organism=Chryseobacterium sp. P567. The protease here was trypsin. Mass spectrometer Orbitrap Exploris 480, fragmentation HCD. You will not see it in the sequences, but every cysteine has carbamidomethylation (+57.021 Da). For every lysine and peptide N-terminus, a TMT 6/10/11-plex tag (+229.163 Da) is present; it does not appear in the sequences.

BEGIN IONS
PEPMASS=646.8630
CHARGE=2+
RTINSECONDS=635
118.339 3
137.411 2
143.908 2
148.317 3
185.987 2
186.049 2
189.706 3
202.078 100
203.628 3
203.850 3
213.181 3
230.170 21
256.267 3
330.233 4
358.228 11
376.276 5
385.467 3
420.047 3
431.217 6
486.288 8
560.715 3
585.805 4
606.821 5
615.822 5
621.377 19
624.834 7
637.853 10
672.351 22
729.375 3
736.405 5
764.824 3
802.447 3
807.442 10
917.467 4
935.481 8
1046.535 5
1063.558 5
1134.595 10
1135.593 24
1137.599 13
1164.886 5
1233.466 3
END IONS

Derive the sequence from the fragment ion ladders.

Precursor at m/z 646.8630 and 2+, hence neutral mass 1291.711 Da.

The y ladder begins at 19.018 (water plus a proton) and is read from the C-terminus:
y1 376.276: +357.258 = K(+229.16)
y? 621.377: +245.101 = possibly M + N (order not shown)
y? 736.405: +115.028 = D
y? 807.442: +71.037 = A
Spacing between the final y ion and MH+: 485.28 = tentatively Q + Q, after taking off the terminal +229.16

b ladder from the N-terminus, baseline proton = 1.007:
b1 358.228: +357.221 = Q with the terminal +229.16
b2 486.288: +128.060 = Q
b? 672.351: +186.063 = possibly W, or A + D, or E + G (order not shown)
b? 729.375: +57.024 = G
Delta (MH+ - H2O - last b): 545.33 = residues left unassigned

From b 729.375, y 376.276 and the neutral mass: 188.08 = possibly G + M, or S + T (order not shown)

Putting the steps together: QQADG<gap 188.08>K. This is not a full sequence.

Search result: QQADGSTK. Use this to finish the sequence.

ST accounts for the 188.08 gap (calc. 188.080).
Peptide mass: 1291.714 Da (calculated).

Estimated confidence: 99%
Peak assignments: 376.276 [y(1) +K], 621.377 [y(4) +GST], 736.405 [y(5) +D], 807.442 [y(6) +A], 358.228 [b(1) +Q], 486.288 [b(2) +Q], 672.351 [b(4) +AD], 729.375 [b(5) +G], 330.233 [a(1)], 230.170 [cleaved tag]